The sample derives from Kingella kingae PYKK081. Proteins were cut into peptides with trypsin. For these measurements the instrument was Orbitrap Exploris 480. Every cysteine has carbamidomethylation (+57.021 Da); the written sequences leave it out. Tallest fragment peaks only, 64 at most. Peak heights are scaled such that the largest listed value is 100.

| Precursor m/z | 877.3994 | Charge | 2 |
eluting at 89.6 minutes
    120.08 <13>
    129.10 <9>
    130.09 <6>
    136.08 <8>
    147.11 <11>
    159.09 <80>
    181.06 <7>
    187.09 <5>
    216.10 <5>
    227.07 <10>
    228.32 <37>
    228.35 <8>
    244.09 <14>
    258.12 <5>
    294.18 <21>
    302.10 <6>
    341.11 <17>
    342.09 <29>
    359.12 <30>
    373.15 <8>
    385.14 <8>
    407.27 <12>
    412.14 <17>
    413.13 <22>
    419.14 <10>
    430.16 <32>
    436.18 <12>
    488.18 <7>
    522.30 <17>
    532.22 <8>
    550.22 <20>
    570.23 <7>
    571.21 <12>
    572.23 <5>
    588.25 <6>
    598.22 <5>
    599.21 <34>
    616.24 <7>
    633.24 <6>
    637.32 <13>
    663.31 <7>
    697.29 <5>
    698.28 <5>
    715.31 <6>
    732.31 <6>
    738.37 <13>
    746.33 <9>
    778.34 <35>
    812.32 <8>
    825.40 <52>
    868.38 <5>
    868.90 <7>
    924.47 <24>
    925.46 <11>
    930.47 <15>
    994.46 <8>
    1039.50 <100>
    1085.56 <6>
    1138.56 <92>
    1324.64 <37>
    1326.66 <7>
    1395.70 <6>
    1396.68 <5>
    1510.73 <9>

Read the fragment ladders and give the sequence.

A neutral mass of 1752.784 Da follows from the precursor at m/z 877.3994 with charge 2+.

y ladder, read from the C-terminal end, beginning with water plus a proton (19.018):
y1 147.11: +128.09 = K
y2 294.18: +147.07 = F
y3 407.27: +113.09 = L/I
y4 522.30: +115.03 = D
y5 637.32: +115.02 = D
y6 738.37: +101.05 = T
y7 825.40: +87.03 = S
y8 924.47: +99.07 = V
y9 1039.50: +115.03 = D
y10 1138.56: +99.06 = V
y11 1324.64: +186.08 = W
Final y -> MH+: 429.15 = an unread stretch

With a proton (1.007) as the starting point, the b ladder from the N-terminus reads:
b2 244.09: +243.08 = a gap that fits D + Q, or E + N, or G + W (order open)
b3 359.12: +115.03 = D
b4 430.16: +71.04 = A
b5 616.24: +186.08 = W
b6 715.31: +99.07 = V

These singly charged ions give only part of the sequence: <243.08>DAWVDVSTDDLFK. I and L are not distinguished.

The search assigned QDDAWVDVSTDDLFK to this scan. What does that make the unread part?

Gap 243.08 -> QD (243.086)
Peptide mass: 1752.784 Da (calculated).

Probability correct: 0.99
Peak assignments: Imm-F (120.08); y1-H2O (129.10); y1-NH3 (130.09); y1 (147.11); Imm-W (159.09); a2 (216.10); b2-NH3 (227.07); b2 (244.09); AW internal (258.12); y2 (294.18); DDA internal (302.10); b3-H2O (341.11); b3-NH3 (342.09); b3 (359.12); DAW internal (373.15); y3 (407.27); b4-H2O (412.14); b4-NH3 (413.13); STDD internal (419.14); b4 (430.16); DDAW internal (488.18); y4 (522.30); a5 (588.25); b5-H2O (598.22); b5-NH3 (599.21); b5 (616.24); y5 (637.32); b6-H2O (697.29); b6-NH3 (698.28); b6 (715.31); y6 (738.37); b7-H2O (812.32); y7 (825.40); parent-H2O²⁺ (868.38); y8 (924.47); y9 (1039.50); y10 (1138.56); y11 (1324.64); y12 (1395.70)